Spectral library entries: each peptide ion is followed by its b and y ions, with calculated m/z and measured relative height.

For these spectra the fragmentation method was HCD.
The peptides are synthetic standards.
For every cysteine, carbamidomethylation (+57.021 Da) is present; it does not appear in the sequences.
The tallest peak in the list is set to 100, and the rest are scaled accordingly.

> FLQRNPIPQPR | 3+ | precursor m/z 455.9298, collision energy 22
249.1452 (5) <y4 2+>
261.1598 (3) <b2>
330.1848 (8) <b5 2+>
378.7112 (30) <b6 2+>
435.2532 (5) <b7 2+>
497.2831 (100) <y4>
553.3149 (7) <y9 2+>
610.3671 (1) <y5>
659.3624 (19) <b5>
869.4992 (2) <b7>

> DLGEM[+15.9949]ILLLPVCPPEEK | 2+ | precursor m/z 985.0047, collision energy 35
147.1128 (2) <y1>
229.1183 (5) <b2>
276.1554 (3) <y2>
286.1397 (5) <b3>
415.1823 (9) <b4>
502.2508 (10) <y4>
562.2177 (14) <b5>
599.3035 (100) <y5>
675.3018 (13) <b6>
759.3342 (20) <y6>
788.3859 (11) <b7>
858.4026 (2) <y7>
901.4699 (6) <b8>
955.4553 (51) <y8>
1014.5540 (1) <b9>
1068.5394 (14) <y9>
1181.6234 (7) <y10>
1294.7075 (5) <y11>

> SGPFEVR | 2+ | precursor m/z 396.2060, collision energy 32
145.0608 (11) <b2>
175.1190 (13) <y1>
242.1135 (3) <b3>
274.1874 (39) <y2>
275.6528 (2) <y4 2+>
324.1792 (68) <y5 2+>
352.6899 (4) <y6 2+>
403.2299 (41) <y3>
550.2984 (100) <y4>
647.3511 (28) <y5>
704.3726 (6) <y6>

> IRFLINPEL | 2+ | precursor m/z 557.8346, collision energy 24
132.1019 (7) <y1>
270.1924 (2) <b2>
358.1973 (44) <y3>
379.2396 (10) <b6 2+>
427.7660 (15) <b7 2+>
472.2402 (14) <y4>
492.2873 (16) <b8 2+>
530.3449 (5) <b4>
643.4290 (31) <b5>
757.4719 (100) <b6>
845.4767 (1) <y7>
983.5673 (15) <b8>

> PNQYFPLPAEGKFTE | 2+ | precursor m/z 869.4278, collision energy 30
148.0604 (14) <y1>
212.1030 (47) <b2>
249.1081 (5) <y2>
340.1616 (100) <b3>
396.1765 (4) <y3>
439.7163 (2) <y8 2+>
503.2249 (50) <b4>
524.2715 (8) <y4>
581.2930 (21) <y5>
618.3190 (2) <y11 2+>
650.2933 (36) <b5>
699.8506 (2) <y12 2+>
710.3356 (10) <y6>
745.3774 (3) <b13 2+>
747.3461 (6) <b6>
781.3727 (4) <y7>
860.4301 (28) <b7>
878.4254 (86) <y8>
957.4828 (1) <b8>
991.5095 (6) <y9>
1088.5623 (72) <y10>
1157.5626 (3) <b10>
1235.6306 (26) <y11>
1342.6790 (2) <b12>
1398.6940 (8) <y12>
1526.7526 (2) <y13>

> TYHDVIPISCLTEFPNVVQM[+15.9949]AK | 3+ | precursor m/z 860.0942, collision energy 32
147.1128 (5) <y1>
218.1499 (5) <y2>
365.1853 (14) <y3>
402.1772 (10) <b3>
413.7083 (30) <b7 2+>
451.7419 (28) <y8 2+>
470.2504 (11) <b8 2+>
493.2439 (20) <y4>
513.7664 (4) <b9 2+>
517.2042 (25) <b4>
525.2761 (13) <y9 2+>
592.3123 (25) <y5>
593.7817 (6) <b10 2+>
616.2725 (63) <b5>
691.3807 (11) <y6>
700.8476 (4) <b12 2+>
729.3566 (100) <b6>
765.3689 (2) <b13 2+>
805.4236 (13) <y7>
826.4094 (10) <b7>
902.4764 (98) <y8>
939.4935 (15) <b8>
1026.5255 (8) <b9>
1031.5392 (2) <y18 2+>
1049.5448 (27) <y9>
1178.5874 (11) <y10>
1186.5562 (10) <b10>
1279.6351 (11) <y11>
1299.6401 (3) <b11>
1392.7191 (3) <y12>
1676.7988 (3) <b14>